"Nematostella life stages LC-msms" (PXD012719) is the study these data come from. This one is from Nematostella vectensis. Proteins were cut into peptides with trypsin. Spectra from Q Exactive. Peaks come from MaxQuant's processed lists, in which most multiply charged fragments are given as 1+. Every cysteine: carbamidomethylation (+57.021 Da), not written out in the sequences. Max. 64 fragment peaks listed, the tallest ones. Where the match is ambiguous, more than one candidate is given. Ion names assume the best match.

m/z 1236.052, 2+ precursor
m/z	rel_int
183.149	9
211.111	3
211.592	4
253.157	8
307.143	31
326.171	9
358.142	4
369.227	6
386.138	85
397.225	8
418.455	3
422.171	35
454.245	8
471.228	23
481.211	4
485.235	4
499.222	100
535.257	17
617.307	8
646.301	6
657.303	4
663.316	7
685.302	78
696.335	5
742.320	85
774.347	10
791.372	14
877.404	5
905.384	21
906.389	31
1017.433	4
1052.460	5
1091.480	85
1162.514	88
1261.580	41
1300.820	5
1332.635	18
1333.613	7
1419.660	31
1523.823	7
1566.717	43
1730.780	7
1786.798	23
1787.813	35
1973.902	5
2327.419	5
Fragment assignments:
307.143 y2
422.171 y3
535.257 y4
663.316 y5
791.372 y6
906.389 y7
1091.480 y9
1162.514 y10
1261.580 y11
1332.635 y12
1419.660 y13
1566.717 y14
1786.798 y16
386.138 b3
499.222 b4
685.302 b5
742.320 b6
905.384 b7
1052.460 b8
774.347 y6-NH3
1017.433 y8-NH3
481.211 b4-H2O
358.142 a3
471.228 a4
657.303 a5
326.171 internal DPL
397.225 internal PLW
454.245 internal PLWG
485.235 internal DQQI
617.307 internal PLWGY
1787.813 y16 M+1
Best hit: [+42.0106]-MDPLWGYFSAVAGQDQQIDCK (high)
Modified residues: acetylation on the N-terminus; Intensity explained: 92%; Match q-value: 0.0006; From protein: EF-hand domain-containing protein (NEMVEDRAFT_v1g81972, A7RI54); Position in protein: 1-21; Species: Nematostella vectensis; Residues the ladder does not order: M1-P3, G13-Q14, C20-K21